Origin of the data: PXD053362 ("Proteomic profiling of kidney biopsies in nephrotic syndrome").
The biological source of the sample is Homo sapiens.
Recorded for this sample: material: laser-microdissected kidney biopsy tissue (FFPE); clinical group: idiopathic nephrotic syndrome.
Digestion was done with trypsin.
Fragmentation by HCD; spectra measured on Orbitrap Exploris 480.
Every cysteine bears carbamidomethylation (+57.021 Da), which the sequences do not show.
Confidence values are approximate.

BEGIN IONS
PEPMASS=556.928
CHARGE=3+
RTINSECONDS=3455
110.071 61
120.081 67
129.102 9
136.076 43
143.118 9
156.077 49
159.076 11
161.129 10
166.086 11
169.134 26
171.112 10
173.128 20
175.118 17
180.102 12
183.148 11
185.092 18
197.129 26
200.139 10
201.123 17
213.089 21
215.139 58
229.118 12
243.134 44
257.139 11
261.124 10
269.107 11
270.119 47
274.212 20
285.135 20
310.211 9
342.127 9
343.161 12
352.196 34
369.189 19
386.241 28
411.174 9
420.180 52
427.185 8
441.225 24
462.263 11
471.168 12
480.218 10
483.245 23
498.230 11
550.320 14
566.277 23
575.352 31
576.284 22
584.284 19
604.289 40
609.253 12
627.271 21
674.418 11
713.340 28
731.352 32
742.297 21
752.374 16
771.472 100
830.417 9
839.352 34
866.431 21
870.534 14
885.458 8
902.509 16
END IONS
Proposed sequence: TIHMTFVPDEEVGGH, probability 0.99
Mods: none | Share of listed intensity explained: 52% | Cleavages seen: 11 of 14 | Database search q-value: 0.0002 | Residues whose order the peaks leave open: T1-I2, M4-T5
Matched peaks: 110.071: H immonium; 120.081: F immonium; 156.077: y1; 185.092: internal-PD-CO; 197.129: b2-H2O; 201.123: internal-EV-CO; 213.089: internal-PD; 215.139: b2; 229.118: internal-EV; 269.107: internal-HM; 270.119: y3; 342.127: internal-PDE; 343.161: internal-EVGG; 352.196: b3; 369.189: y4; 411.174: y8-H2O++; 420.180: y8++; 471.168: internal-PDEE; 480.218: y5-H2O; 498.230: y5; 566.277: b5-H2O; 584.284: b5; 609.253: y6-H2O; 627.271: y6; 713.340: b6-H2O; 731.352: b6; 742.297: y7; 830.417: b7; 839.352: y8